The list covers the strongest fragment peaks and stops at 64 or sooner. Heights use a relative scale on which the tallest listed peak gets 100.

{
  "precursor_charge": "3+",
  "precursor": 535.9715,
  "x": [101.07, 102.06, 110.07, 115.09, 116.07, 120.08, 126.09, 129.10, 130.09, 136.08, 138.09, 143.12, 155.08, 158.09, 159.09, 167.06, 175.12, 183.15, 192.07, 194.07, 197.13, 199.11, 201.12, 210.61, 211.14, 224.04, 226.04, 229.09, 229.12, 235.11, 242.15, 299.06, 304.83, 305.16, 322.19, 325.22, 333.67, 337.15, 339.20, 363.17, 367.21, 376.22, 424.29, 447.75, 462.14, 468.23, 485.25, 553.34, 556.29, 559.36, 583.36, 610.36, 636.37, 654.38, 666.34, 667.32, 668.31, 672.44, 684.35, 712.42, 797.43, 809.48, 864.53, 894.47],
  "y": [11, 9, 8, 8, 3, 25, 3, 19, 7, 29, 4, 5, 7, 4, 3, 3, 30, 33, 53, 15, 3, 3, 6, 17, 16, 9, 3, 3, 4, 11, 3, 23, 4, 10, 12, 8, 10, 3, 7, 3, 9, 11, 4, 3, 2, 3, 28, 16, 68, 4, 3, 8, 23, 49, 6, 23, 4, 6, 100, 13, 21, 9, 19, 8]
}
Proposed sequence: KEELLVPKEHLDR
Conf.: very likely
Modified residues: none
Chemical formula: C71H120N20O22
Calculated mass: 1604.8886 Da
Error: +2.5 ppm
Share of listed intensity explained: 13%
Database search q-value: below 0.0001
Taxon: Bacillus subtilis
Observed mass: 1604.893 Da
Order not fixed by the main ion series: K1-E3, L4-V6, K8-D12
Peak annotations: 175.12 [y1]; 797.43 [y6]; 894.47 [y7]; 447.75 [y7++]; 610.36 [y10++]; 712.42 [b6]; 809.48 [b7]; 158.09 [y1-NH3]; 102.06 [immonium E]; 110.07 [immonium H]

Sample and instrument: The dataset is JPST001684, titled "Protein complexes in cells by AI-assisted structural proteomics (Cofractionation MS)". Sample species: Bacillus subtilis subsp. subtilis str. 168. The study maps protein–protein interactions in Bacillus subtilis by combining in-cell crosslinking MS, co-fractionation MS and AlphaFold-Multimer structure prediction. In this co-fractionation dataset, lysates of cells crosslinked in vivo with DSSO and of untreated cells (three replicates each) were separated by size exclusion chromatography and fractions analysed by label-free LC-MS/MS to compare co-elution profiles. Experimental condition: strain: 168. Proteins were proteolysed with trypsin. Mass spectrometer: Q Exactive.